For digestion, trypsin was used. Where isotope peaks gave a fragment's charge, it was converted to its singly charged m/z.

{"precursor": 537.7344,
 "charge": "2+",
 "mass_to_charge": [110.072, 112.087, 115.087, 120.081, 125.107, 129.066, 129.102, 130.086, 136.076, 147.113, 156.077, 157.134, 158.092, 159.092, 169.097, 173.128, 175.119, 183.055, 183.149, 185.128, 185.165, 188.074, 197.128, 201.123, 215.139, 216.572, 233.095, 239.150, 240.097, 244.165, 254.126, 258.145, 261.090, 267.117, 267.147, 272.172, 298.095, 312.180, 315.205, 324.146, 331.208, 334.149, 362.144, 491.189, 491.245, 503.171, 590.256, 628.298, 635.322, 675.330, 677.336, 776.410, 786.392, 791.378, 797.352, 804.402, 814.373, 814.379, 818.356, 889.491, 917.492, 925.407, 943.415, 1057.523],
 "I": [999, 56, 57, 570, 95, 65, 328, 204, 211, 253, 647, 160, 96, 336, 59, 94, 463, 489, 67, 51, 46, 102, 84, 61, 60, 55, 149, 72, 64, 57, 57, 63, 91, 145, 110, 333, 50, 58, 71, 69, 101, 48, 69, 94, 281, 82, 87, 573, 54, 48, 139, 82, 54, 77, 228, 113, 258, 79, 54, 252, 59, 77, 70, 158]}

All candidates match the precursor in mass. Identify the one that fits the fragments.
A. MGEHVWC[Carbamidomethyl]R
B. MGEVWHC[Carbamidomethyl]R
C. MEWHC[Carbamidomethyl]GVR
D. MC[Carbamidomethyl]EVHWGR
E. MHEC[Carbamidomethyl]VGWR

C fits best. Matched b and y ions: 2 for A, 2 for B, 7 for C, 2 for D and 2 for E.

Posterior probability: 99%
Annotation: 175.119 -> y1 | 331.208 -> y3 | 491.245 -> y4 | 628.298 -> y5 | 814.379 -> y6 | 943.415 -> y7 | 261.090 -> b2 | 158.092 -> y1-NH3 | 797.352 -> y6-NH3 | 925.407 -> y7-H2O | 233.095 -> a2 | 110.072 -> imm H | 112.087 -> imm R-NH3 | 159.092 -> imm W